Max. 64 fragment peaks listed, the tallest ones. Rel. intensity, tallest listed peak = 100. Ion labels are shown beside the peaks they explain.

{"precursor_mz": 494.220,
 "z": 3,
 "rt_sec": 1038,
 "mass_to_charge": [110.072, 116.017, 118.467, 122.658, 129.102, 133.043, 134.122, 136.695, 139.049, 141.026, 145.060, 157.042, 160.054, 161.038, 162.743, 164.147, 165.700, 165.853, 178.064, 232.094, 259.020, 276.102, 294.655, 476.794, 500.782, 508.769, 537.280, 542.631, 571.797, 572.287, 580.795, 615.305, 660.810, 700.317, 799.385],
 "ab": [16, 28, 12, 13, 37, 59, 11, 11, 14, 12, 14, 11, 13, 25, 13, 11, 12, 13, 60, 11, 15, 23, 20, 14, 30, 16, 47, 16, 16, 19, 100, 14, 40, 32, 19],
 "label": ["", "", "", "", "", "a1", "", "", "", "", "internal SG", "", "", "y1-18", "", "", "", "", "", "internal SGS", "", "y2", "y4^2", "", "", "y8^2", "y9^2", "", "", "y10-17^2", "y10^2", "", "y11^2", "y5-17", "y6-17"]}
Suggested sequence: C[Carbamidomethyl]C[Carbamidomethyl]SGSLVERRPC[Carbamidomethyl], probability 99%
Bond coverage: 6 of 11 | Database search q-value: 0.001 | Precursor neutral mass: 1479.638 Da

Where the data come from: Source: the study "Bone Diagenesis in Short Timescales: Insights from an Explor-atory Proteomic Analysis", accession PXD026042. Sampled organism(s): Rattus rattus. Experimental condition: material: limb bone; extract: acid-insoluble guanidine hydrochloride extract. The digesting enzyme was trypsin. Instrument = Q Exactive HF.